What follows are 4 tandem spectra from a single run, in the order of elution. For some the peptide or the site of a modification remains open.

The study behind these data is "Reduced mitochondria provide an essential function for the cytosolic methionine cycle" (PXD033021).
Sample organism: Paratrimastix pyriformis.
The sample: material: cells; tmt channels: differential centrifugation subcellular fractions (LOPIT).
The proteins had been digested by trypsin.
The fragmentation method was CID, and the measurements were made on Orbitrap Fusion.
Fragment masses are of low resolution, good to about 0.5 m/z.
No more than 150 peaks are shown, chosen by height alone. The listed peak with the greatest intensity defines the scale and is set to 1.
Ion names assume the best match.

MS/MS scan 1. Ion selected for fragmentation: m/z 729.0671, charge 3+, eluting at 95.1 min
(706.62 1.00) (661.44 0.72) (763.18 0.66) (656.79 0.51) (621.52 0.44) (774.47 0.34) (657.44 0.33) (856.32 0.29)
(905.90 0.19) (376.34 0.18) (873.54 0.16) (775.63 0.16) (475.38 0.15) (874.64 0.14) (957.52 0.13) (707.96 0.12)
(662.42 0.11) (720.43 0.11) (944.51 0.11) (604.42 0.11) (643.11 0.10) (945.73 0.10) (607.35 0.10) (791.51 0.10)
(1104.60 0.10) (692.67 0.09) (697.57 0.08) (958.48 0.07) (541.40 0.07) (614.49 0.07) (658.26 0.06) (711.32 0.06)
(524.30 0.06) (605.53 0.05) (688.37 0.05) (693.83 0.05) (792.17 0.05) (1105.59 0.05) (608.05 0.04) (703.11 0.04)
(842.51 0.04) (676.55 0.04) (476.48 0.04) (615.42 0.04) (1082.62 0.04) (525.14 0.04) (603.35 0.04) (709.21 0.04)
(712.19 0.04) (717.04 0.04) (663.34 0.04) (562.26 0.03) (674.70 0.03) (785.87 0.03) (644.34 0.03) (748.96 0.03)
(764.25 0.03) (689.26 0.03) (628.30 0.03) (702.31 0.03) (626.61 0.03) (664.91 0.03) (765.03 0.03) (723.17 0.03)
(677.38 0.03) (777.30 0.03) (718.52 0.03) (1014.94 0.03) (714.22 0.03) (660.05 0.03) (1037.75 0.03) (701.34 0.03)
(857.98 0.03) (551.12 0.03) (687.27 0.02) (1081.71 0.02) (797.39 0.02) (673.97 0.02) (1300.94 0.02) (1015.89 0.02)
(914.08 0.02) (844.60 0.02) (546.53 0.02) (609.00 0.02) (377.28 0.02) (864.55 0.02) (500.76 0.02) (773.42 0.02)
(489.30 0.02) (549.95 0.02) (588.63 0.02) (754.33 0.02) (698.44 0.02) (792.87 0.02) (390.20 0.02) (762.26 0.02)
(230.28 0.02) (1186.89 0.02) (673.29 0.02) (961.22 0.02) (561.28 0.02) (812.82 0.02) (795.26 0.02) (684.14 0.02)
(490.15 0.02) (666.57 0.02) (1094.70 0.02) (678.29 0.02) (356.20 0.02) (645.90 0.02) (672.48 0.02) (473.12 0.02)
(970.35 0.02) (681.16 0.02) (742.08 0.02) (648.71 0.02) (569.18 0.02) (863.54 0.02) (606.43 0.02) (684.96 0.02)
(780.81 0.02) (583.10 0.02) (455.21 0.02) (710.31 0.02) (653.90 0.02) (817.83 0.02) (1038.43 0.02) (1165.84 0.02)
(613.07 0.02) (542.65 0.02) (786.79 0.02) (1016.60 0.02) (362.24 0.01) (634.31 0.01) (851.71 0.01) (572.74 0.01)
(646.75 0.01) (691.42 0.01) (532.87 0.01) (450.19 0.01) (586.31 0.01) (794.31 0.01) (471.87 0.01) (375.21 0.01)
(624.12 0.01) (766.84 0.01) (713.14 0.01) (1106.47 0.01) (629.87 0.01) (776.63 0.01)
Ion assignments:
376.34	y1 +K[TMT6plex]
475.38	y2 +V
604.42	y3 +E
661.44	y4 +G
774.47	y5 +L
873.54	y6 +V
944.51	y7 +A
1081.71	y8 +H
541.40	y8 2+
390.20	b1 +[TMT6plex]-C[Carbamidomethyl]
489.30	b2 +V
603.35	b3 +N
957.52	b6 +QPE
1104.60	b7 +F
621.52	b8 2+ +H
656.79	b9 2+ +A
706.62	b10 2+ +V
763.18	b11 2+ +L
791.51	b12 2+ +G
856.32	b13 2+ +E
905.90	b14 2+ +V
697.57	b10-H2O 2+
377.28	y1 13C
476.48	y2 13C
605.53	y3 13C
662.42	y4 13C
775.63	y5 13C
958.48	b6 13C
1105.59	b7 13C
ID: [TMT6plex]-C[Carbamidomethyl]VNQPEFHAVLGEVK[TMT6plex]
Confidence in the match: very strong

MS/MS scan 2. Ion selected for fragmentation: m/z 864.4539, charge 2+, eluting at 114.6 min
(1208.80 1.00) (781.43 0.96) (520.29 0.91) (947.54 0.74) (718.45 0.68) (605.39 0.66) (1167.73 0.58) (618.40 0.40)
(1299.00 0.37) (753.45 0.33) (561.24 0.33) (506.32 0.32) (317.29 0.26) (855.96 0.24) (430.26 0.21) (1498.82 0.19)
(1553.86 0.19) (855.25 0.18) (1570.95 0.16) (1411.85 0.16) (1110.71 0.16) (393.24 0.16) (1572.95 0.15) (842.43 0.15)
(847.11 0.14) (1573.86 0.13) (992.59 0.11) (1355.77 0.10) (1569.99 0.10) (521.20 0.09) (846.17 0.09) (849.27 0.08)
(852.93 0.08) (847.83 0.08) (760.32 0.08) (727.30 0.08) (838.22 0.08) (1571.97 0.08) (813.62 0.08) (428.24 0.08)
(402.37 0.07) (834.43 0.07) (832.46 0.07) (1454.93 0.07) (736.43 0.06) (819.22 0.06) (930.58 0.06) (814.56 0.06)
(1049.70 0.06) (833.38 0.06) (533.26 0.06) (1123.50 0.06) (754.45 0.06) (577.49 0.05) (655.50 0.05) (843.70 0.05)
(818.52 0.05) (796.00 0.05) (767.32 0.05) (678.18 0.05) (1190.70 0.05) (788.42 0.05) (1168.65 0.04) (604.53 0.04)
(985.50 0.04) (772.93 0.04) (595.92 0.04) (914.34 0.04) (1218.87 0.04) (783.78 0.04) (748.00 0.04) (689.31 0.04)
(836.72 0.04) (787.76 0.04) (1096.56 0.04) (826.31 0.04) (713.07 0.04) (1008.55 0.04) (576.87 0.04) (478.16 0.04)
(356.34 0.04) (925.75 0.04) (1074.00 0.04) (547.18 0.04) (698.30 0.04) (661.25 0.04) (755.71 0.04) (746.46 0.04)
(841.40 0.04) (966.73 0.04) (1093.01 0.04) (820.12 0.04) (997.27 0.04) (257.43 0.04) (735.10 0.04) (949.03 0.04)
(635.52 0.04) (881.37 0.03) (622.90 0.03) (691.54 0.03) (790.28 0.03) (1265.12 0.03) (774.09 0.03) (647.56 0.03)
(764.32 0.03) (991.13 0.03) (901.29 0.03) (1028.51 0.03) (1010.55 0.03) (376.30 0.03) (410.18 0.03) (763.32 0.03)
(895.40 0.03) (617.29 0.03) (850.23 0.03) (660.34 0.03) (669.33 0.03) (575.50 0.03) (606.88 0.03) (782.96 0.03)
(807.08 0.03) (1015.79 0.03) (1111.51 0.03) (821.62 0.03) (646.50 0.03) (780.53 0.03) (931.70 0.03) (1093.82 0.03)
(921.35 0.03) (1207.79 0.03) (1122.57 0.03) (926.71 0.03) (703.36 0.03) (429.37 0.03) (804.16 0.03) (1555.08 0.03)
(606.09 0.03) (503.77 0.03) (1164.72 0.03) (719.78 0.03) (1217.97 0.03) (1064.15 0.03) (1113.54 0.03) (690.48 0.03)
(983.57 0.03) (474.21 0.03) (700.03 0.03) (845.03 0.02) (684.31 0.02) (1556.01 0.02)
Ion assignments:
520.29	y4
635.52	y5 +D
736.43	y6 +T
947.54	y8 +PN
1110.71	y9 +Y
1167.73	y10 +G
1299.00	y11 +M
1411.85	y12 +L
317.29	b1 +[TMT6plex]-S
430.26	b2 +L
561.24	b3 +M
618.40	b4 +G
781.43	b5 +Y
992.59	b7 +PN
1208.80	b9 +TD
1355.77	b10 +F
1454.93	b11 +V
1553.86	b12 +V
356.34	y3-NH3
832.46	y7-H2O
930.58	y8-NH3
1190.70	b9-H2O
402.37	a2
753.45	a5
521.20	y4 13C
931.70	y8-NH3 13C
1111.51	y9 13C
1168.65	y10 13C
ID: [TMT6plex]-SLMGYPNTDFVVR
Confidence in the match: very strong

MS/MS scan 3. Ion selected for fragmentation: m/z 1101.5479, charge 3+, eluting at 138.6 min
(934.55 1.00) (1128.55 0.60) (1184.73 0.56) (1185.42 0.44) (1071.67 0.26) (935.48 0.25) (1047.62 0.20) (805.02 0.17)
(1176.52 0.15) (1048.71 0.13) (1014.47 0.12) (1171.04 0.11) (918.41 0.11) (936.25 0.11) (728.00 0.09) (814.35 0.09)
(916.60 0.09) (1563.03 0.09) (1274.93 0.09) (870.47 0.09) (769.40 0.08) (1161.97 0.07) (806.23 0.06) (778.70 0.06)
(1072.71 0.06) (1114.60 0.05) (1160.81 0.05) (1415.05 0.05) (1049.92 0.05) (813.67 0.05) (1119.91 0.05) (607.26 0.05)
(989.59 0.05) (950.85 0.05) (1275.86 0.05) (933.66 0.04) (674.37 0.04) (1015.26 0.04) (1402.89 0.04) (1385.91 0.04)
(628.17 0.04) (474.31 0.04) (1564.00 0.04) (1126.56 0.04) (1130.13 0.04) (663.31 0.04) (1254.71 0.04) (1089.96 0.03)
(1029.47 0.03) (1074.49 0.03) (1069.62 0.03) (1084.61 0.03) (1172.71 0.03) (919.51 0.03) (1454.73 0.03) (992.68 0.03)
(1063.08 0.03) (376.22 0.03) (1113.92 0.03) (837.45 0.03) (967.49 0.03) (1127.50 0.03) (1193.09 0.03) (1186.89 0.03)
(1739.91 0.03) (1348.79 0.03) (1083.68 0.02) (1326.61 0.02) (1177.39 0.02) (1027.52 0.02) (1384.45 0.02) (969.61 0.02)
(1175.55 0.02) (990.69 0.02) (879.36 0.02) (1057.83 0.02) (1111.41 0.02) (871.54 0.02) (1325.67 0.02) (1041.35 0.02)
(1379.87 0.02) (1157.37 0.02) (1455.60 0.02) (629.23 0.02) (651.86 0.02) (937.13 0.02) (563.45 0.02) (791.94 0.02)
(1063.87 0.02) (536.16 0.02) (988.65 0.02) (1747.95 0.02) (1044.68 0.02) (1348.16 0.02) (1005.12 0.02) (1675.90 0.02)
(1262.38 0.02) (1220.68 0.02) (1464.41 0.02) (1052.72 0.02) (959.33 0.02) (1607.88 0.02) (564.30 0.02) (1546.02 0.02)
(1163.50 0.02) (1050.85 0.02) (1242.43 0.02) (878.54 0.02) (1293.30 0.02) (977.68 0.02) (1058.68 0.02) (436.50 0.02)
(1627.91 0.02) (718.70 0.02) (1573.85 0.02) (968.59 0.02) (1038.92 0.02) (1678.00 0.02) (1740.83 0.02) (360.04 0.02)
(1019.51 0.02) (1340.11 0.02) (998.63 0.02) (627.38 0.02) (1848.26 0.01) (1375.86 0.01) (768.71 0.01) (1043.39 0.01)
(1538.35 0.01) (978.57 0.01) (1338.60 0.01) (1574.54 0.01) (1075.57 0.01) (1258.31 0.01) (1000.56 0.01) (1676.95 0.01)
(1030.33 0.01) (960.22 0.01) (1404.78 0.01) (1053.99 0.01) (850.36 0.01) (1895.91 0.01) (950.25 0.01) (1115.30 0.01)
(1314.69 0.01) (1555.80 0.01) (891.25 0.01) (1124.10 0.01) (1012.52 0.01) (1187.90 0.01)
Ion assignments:
376.22	y1 +K[TMT6plex]
607.26	y3 +AC[Carbamidomethyl]
837.45	y5 +TE
934.55	y6 +P
1047.62	y7 +L
1160.81	y8 +L
1402.89	y10 +QN
1563.03	y11 +C[Carbamidomethyl]
1157.37	y18 2+
474.31	b2 +[TMT6plex]-ED
674.37	b4 +AE
918.41	b6 +MI
989.59	b7 +A
1126.56	b8 +H
1254.71	b9 +Q
1325.67	b10 +A
1454.73	b11 +E
728.00	b11 2+
814.35	b13 2+ +TA
1739.91	b14 +L
870.47	b14 2+
1014.47	b16 2+ +C[Carbamidomethyl]Q
1071.67	b17 2+ +N
1184.73	b19 2+ +LL
916.60	y6-H2O
805.02	b13-H2O 2+
1274.93	y9 or b21-H2O 2+
919.51	b6 13C
935.48	y6 13C
990.69	b7 13C
1048.71	y7 13C
1127.50	b8 13C
1455.60	b11 13C
1564.00	y11 13C
1740.83	b14 13C
ID: [TMT6plex]-EDAEMIAHQAETALC[Carbamidomethyl]QNLLPTEAC[Carbamidomethyl]K[TMT6plex] picked at isotope +1
Confidence in the match: moderate

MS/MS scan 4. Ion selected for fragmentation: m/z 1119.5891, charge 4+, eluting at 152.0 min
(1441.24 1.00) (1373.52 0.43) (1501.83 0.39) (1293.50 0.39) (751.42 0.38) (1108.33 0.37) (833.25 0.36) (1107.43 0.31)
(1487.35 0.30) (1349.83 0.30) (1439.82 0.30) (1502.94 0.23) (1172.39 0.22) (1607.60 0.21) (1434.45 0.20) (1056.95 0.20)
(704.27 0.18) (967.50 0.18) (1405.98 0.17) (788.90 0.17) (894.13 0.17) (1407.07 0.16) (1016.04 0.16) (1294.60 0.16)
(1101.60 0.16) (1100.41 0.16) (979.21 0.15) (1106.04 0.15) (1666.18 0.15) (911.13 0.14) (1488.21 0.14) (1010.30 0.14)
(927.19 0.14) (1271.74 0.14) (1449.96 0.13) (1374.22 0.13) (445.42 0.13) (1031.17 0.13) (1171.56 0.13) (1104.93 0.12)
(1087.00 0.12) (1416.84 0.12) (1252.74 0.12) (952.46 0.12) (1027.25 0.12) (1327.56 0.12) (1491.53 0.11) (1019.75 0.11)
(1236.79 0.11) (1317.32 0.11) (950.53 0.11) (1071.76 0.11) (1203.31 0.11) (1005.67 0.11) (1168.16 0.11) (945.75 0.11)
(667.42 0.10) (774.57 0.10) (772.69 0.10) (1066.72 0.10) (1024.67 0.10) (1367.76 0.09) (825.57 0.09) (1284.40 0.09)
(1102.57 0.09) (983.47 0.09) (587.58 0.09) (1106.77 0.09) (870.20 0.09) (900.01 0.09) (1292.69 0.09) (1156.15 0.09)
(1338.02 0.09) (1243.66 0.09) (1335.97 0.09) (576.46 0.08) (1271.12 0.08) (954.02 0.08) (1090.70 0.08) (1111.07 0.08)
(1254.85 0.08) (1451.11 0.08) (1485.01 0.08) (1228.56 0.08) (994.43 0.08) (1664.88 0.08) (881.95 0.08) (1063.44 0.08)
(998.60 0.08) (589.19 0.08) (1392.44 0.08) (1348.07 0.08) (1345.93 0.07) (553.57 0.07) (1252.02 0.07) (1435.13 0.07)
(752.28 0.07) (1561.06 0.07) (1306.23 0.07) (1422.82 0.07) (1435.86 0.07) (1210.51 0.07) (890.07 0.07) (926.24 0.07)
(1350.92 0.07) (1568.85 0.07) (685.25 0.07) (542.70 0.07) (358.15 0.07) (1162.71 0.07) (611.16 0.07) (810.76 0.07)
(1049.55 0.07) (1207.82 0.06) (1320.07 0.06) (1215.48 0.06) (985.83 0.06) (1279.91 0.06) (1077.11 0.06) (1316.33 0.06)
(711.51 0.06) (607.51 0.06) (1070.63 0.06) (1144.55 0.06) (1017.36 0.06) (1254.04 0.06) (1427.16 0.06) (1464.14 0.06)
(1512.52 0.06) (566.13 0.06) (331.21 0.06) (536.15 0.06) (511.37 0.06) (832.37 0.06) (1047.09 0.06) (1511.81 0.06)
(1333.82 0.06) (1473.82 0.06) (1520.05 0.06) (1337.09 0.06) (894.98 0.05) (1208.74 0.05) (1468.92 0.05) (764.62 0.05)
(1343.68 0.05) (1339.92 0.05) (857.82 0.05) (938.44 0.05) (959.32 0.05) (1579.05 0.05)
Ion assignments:
536.15	y2 +C[Carbamidomethyl]K[TMT6plex]
950.53	y5 +REE
1333.82	y9
667.42	y9 2+
1501.83	y11 +PA
751.42	y11 2+
1664.88	y12 +Y
833.25	y12 2+
1449.96	y24 2+
1373.52	y34 3+
358.15	b1 +[TMT6plex]-Q
445.42	b2 +S
576.46	b3 +M
704.27	b4 +Q
832.37	b5 +Q
1107.43	b7 +C[Carbamidomethyl]D
788.90	b11 2+
894.13	b13 2+ +PL
979.21	b15 2+ +LG
1071.76	b17 2+ +GQ
1171.56	b19 2+ +SL
1228.56	b20 2+ +L
1292.69	b21 2+ +E
1405.98	b23 2+ +LI
1487.35	b24 2+ +Y
1502.94	y11 13C
ID: [TMT6plex]-QSMQQC[Carbamidomethyl]DSLLRPLLGGQSLLELIYPAPTANREEC[Carbamidomethyl]K[TMT6plex] picked at isotope +1
Confidence in the match: strong